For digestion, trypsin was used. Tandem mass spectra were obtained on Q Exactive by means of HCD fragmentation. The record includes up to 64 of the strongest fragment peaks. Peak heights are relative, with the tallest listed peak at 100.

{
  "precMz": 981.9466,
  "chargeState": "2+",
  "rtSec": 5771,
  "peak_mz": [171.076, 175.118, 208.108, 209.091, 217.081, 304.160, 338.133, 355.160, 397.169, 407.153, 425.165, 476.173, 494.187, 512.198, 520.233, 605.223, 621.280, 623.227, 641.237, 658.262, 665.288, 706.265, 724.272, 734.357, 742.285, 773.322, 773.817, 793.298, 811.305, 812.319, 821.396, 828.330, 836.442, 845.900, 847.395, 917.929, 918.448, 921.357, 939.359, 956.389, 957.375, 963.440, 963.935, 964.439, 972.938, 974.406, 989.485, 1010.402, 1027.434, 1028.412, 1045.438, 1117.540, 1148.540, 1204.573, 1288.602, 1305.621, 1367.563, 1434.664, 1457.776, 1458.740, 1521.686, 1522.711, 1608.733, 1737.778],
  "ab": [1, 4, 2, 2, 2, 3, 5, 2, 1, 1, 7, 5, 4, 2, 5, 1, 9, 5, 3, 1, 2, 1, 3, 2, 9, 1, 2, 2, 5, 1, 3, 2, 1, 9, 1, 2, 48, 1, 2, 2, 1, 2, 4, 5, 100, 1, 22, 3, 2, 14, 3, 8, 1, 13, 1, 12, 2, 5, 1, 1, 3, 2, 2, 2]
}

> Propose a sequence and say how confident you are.
QPESSETSQAPSLTSEER - 99%

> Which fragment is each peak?
175.118 -> y1, 304.160 -> y2, 520.233 -> y4, 621.280 -> y5, 734.357 -> y6, 821.396 -> y7, 918.448 -> y8, 989.485 -> y9, 1117.540 -> y10, 1204.573 -> y11, 1305.621 -> y12, 1434.664 -> y13, 1521.686 -> y14, 1608.733 -> y15, 1737.778 -> y16, 355.160 -> b3, 658.262 -> b6, 974.406 -> b9, 1045.438 -> b10, 1288.602 -> y12-NH3, 208.108 -> b2-H2O, 209.091 -> b2-NH3, 338.133 -> b3-NH3, 425.165 -> b4-NH3, 512.198 -> b5-NH3, 641.237 -> b6-NH3, 742.285 -> b7-NH3, 828.330 -> b8-H2O, 956.389 -> b9-H2O, 957.375 -> b9-NH3, 1027.434 -> b10-H2O, 1028.412 -> b10-NH3, 972.938 -> parent-H2O^2, 217.081 -> internal ES

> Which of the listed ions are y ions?
y1, y2, y4, y5, y6, y7, y8, y9, y10, y11, y12, y13, y14, y15 and y16.

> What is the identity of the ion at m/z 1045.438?
Ion b10 is the peak at m/z 1045.438: the first 10 residues (QPESSETSQA), charge 1+.

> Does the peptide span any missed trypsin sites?
No site was missed.

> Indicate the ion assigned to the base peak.
m/z 972.938 is labelled parent-H2O^2, which refers to the whole peptide after loss of water.